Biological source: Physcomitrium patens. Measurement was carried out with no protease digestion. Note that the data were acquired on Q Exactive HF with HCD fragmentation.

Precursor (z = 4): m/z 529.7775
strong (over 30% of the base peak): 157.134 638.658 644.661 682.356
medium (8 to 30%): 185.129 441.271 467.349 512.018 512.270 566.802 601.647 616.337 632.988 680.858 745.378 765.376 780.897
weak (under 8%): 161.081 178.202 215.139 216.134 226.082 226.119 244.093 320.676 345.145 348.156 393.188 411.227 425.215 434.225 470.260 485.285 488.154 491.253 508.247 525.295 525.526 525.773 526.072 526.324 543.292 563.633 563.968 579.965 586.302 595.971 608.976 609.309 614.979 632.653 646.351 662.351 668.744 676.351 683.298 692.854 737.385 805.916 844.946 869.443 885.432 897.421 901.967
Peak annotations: 434.23: y(4), 566.80: y(10)(2+), 616.34: y(11)(2+) +V, 411.23: y(11)(3+), 680.86: y(12)(2+) +E, 745.38: y(13)(2+) +E, 780.90: y(14)(2+) +A, 844.95: y(15)(2+) +K, 563.63: y(15)(3+), 901.97: y(16)(2+) +N, 601.65: y(16)(3+), 644.66: y(17)(3+) +E, 682.36: y(18)(3+) +L, 512.02: y(18)(4+), 185.13: b(2) +AL, 885.43: b(8), 676.35: b(18)(3+), 157.13: a(2), 525.53: precursor-17(4+), 226.08: int. EN-18, 244.09: int. EN, 512.27: y(18)(4+) iso1, 525.77: precursor-17(4+) iso1, 563.97: y(15)(3+) iso1
Matches:
1. ALENKAEEVGEREVKKESA | 99%
Chemical formula: C88H150N26O34
Mass error: +0.1 ppm
Intensity explained: 58%
Backbone bonds with an ion: 11 of 18
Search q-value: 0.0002
From protein: Uncharacterized protein (LOC112287449, A9RWJ6)
Residues: 159-177
Taxon: Physcomitrium patens
Order taken from the database: G10-K15, K16-S18